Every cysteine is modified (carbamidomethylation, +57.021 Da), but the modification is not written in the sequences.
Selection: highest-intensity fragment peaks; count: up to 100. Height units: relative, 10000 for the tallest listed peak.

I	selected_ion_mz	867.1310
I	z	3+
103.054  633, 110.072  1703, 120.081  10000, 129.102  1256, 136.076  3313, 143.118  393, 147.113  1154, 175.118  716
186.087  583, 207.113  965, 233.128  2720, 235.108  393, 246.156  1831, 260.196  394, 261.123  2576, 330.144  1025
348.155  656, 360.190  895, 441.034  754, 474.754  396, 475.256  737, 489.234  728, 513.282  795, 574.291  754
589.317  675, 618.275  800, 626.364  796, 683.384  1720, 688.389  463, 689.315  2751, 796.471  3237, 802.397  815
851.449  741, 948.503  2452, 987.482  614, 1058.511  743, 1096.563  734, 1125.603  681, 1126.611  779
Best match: LVYHLGLPYSFLTFPYVEEAIK
Reliability: 0.90
Formula: C129H187N25O32
Monoisotopic mass: 2598.3774 Da
Matched intensity: 83%
Protein: Selenoprotein P (Selenop, P25236)
Protein's organism: Rattus norvegicus
Neutral mass: 2598.371 Da
Order not shown by the fragments: L1-H4, P8-F14, E18-A20
Marked peaks: 120.081 -> imm. F, 136.076 -> imm. Y, 796.471 -> b(7), 689.315 -> int. PYVEEA, 233.128 -> int. PY-CO, 261.123 -> int. PY, 948.503 -> y(8), 683.384 -> b(6), 110.072 -> imm. H, 129.102 -> y(1)-H2O, 147.113 -> y(1), 330.144 -> int. PYS-H2O, 207.113 -> int. SF-CO, 360.190 -> int. PYV, 618.275 -> int. PYVEE, 626.364 -> b(5), 513.282 -> b(4), 1126.611 -> b(10)-H2O M+1, 851.449 -> y(7), 489.234 -> int. PYVE, 1125.603 -> b(10)-H2O, 589.317 -> y(5), 348.155 -> int. PYS, 688.389 -> y(6), 474.754 -> y(8)(2+), 260.196 -> y(2), 235.108 -> int. SF

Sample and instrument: Organism(s): Rattus norvegicus. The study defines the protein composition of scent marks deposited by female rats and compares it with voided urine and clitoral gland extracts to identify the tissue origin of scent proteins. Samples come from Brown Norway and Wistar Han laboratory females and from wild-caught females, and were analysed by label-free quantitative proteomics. Enzyme: trypsin.